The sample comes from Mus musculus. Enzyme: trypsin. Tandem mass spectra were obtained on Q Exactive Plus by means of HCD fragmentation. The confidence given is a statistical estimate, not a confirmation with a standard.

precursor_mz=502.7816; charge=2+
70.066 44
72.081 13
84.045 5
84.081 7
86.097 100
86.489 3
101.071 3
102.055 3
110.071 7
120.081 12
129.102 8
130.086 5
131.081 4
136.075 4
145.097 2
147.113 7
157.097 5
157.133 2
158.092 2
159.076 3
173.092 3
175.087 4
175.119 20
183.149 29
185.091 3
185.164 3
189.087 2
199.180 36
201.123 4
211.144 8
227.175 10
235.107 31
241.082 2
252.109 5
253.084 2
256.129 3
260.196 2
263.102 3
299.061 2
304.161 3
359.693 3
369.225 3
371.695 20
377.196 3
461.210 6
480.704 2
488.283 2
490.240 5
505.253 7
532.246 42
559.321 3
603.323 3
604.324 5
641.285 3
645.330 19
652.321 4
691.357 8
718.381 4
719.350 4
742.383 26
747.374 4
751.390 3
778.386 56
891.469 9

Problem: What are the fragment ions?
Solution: {"imm V": 72.081, "imm Q-NH3": 84.045, "imm L/I": 86.097, "imm Q": 101.071, "y1-NH3": 158.092, "y1": 175.119, "a2": 199.180, "int LS": 201.123, "b2": 227.175, "y3": 377.196, "y4": 505.253, "y5": 604.324, "y6": 691.357, "y7": 778.386, "y8": 891.469}

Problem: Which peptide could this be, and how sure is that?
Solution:
1. ILSSVQAMR (confidence 99%)
Likely co-fragmented peptide: DFPIANGDR, 2+, precursor 502.74. Ions: b2 263.102, y4 461.210, y5 532.246, y6 645.330, y7 742.383